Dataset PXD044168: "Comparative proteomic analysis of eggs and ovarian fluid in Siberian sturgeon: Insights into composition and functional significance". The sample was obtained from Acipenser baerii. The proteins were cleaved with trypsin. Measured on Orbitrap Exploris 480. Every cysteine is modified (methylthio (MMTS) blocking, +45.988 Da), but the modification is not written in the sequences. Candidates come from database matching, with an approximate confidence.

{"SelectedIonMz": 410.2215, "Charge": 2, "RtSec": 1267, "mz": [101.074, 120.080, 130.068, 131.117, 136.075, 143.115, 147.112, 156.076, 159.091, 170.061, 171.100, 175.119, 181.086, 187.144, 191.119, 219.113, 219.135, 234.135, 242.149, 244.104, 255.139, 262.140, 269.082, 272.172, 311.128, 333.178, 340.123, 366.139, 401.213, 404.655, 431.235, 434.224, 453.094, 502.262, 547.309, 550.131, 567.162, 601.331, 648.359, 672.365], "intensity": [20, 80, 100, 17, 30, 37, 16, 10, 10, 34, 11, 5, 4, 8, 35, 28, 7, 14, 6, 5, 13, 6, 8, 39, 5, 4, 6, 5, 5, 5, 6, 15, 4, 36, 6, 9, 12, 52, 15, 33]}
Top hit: FAVTEPR - secure
Modified residues: none | Theoretical neutral mass: 818.4287 Da | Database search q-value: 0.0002 | Measured neutral mass: 818.428 Da | Order not shown by the fragments: none
Annotated peaks:
| m/z | ion |
|---|---|
| 120.080 | imm(F) |
| 601.331 | y5 |
| 272.172 | y2 |
| 502.262 | y4 |
| 191.119 | a2 |
| 672.365 | y6 |
| 219.113 | b2 |
| 401.213 | y3 |
| 175.119 | y1 |